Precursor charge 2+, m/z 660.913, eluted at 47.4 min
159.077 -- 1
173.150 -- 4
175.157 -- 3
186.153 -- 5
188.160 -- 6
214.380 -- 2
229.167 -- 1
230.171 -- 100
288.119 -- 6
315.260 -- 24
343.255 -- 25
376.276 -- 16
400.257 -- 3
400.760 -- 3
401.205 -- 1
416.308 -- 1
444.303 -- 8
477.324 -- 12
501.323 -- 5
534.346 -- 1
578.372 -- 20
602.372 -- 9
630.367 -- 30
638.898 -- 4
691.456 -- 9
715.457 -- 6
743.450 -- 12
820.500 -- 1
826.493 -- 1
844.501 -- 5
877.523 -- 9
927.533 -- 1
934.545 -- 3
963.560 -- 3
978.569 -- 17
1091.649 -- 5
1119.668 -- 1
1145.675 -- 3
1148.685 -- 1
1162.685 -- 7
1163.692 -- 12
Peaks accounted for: 376.276 is y1 +K(tmt), 477.324 is y2 +T, 578.372 is y3 +T, 691.456 is y4 +I, 820.500 is y5 +E, 877.523 is y6 +G, 978.569 is y7 +T, 343.255 is b1 +(tmt)-I, 444.303 is b2 +T, 501.323 is b3 +G, 630.367 is b4 +E, 743.450 is b5 +I, 844.501 is b6 +T, 826.493 is b6-H2O, 927.533 is b7-H2O, 315.260 is a1, 416.308 is a2, 602.372 is a4, 715.457 is a5, 159.077 is TG internal, 288.119 is TGE internal, 401.205 is TGEI internal, 230.171 is cleaved tag
Sequence: (tmt)-ITGEITTK(tmt) (almost certain)
Calculated mass: 1319.8066 Da
Explained intensity: 83%
Bonds covered: 7 of 7
Source protein: Titin (Ttn, A2ASS6)
Residues: 538-545
Neutral mass: 1319.811 Da
Stretches of unproven order: none

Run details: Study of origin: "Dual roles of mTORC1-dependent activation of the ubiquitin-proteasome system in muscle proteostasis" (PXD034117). Sample source (organism): Mus musculus. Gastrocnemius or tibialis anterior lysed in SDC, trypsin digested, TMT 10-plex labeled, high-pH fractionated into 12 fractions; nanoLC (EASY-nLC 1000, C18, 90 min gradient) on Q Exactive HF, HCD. Recorded for this sample: material: skeletal muscle. Protein digestion was performed with trypsin. Acquisition instrument: Q Exactive HF.